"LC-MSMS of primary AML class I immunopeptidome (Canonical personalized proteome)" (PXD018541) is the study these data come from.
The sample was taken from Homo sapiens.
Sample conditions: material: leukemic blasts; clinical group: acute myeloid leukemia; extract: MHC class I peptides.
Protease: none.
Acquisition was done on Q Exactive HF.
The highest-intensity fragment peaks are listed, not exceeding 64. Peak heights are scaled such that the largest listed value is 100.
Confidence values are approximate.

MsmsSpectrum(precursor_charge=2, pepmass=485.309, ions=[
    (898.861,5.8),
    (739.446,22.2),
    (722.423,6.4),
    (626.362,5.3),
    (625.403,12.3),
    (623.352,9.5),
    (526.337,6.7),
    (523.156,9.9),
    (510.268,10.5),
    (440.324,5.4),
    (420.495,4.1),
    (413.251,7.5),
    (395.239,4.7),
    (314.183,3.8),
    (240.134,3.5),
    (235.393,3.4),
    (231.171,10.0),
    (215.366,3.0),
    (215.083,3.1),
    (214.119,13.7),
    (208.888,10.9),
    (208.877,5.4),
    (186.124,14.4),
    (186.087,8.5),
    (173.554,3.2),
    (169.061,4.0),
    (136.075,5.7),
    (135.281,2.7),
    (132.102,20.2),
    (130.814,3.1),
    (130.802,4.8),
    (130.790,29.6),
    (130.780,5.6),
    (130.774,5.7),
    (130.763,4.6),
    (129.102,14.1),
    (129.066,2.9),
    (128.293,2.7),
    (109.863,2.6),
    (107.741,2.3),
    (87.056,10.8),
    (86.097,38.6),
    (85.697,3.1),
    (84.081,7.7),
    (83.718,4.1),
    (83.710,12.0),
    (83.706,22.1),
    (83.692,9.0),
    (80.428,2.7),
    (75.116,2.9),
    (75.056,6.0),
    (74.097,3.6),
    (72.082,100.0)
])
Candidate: GQKVLVNVL
Est. probability: 0.99
Also possible: nothing close
PTMs: none
Formula: C44H80N12O12
Monoisotopic mass: 968.6019 Da
Matched intensity: 56%
Backbone bonds with an ion: 7 of 8
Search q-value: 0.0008
Protein match: Sorting nexin-17 (SNX17, Q15036)
Residues: 126-134
Species: Homo sapiens
Neutral mass: 968.603 Da
Residues the ladder does not order: G1-Q2
Marked peaks: 132.102: y1+, 231.171: y2+, 186.087: b2+, 314.183: b3+, 413.251: b4+, 526.337: b5+, 625.403: b6+, 739.446: b7+, 169.061: b2-NH3+, 395.239: b4-H2O+, 722.423: b7-NH3+, 186.124: VN-CO internal, 214.119: VN internal, 440.324: KVLV internal, 72.082: V immonium, 84.081: K-NH3 immonium, 86.097: L/I immonium, 87.056: N immonium